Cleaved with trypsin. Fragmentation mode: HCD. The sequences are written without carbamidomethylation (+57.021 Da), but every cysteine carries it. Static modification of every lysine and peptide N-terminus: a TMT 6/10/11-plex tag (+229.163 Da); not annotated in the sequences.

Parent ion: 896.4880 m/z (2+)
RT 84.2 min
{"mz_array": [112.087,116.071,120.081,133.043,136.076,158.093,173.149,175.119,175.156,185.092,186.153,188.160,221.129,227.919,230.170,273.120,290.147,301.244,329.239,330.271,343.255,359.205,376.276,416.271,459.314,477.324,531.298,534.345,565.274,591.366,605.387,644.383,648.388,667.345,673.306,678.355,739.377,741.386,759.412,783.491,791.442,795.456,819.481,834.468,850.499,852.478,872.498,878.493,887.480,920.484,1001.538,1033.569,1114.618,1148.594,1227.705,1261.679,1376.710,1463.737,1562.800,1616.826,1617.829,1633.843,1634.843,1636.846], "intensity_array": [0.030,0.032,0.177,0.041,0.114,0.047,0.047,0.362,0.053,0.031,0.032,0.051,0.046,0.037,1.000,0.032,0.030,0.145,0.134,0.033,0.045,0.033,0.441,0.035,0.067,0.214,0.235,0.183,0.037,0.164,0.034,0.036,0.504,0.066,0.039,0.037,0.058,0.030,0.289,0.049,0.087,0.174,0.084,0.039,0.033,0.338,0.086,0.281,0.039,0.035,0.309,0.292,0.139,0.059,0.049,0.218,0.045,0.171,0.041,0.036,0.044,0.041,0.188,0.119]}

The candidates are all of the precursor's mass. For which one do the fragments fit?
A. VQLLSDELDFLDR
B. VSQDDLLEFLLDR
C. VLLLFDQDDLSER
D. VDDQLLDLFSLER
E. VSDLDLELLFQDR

E (VSDLDLELLFQDR).

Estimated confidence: 99%
Interpreted peaks: 112.087 is imm. R-17, 120.081 is imm. F, 158.093 is y(1)-17, 175.119 is y(1), 230.170 is intact tag, 273.120 is y(2)-17, 290.147 is y(2), 301.244 is a(1), 329.239 is b(1), 416.271 is b(2), 531.298 is b(3), 565.274 is y(4), 644.383 is b(4), 678.355 is y(5), 759.412 is b(5), 791.442 is y(6), 872.498 is b(6), 887.480 is parent-18^2, 920.484 is y(7), 1001.538 is b(7), 1033.569 is y(8), 1114.618 is b(8), 1148.594 is y(9), 1227.705 is b(9), 1261.679 is y(10), 1376.710 is y(11), 1463.737 is y(12)